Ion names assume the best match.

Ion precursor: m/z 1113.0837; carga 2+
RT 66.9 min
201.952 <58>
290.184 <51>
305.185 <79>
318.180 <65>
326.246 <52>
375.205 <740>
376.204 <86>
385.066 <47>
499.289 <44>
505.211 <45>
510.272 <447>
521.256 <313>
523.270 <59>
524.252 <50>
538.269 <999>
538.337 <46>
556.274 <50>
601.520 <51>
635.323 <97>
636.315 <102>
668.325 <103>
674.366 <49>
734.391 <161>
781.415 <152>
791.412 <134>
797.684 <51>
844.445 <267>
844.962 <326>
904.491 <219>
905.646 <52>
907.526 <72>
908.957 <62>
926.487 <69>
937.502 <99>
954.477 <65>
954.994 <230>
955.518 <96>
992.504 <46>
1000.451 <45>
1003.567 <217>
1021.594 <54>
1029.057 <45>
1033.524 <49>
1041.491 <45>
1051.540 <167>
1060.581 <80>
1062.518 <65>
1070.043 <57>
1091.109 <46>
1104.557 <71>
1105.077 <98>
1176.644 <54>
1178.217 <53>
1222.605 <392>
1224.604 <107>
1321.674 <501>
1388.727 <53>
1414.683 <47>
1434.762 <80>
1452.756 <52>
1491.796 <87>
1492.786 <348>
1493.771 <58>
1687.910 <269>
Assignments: 305.185 is y3 +SAK, 521.256 is y5 +SE, 668.325 is y6 +F, 781.415 is y7 +L, 937.502 is y9 +GV, 1051.540 is y10 +N, 1222.605 is y12 +GN, 1321.674 is y13 +V, 1434.762 is y14 +I, 1491.796 is y15 +G, 1687.910 is y17 +PV, 844.445 is y17^2, 318.180 is b2 +[Carbamidomethyl]-IF, 375.205 is b3 +G, 538.269 is b4 +Y, 635.323 is b5 +P, 734.391 is b6 +V, 791.412 is b7 +G, 904.491 is b8 +I, 1003.567 is b9 +V, 1060.581 is b10 +G, 1033.524 is y10-H2O, 290.184 is a2, 510.272 is a4, 1104.557 is prec-NH3^2
Match: [Carbamidomethyl]-IFGYPVGIVGNNGVLFSESAK
Conf.: moderate, 75%
Neutral mass: 2224.153 Da

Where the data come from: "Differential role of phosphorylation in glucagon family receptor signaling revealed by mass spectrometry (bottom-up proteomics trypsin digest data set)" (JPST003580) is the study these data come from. The sample was prepared from Homo sapiens. The sample: strain: FreeStyle 293-F; material: cells; treatment: glucagon (1-29); dose: 1 µM; time: 10 min. Peptides were produced with trypsin as the protease.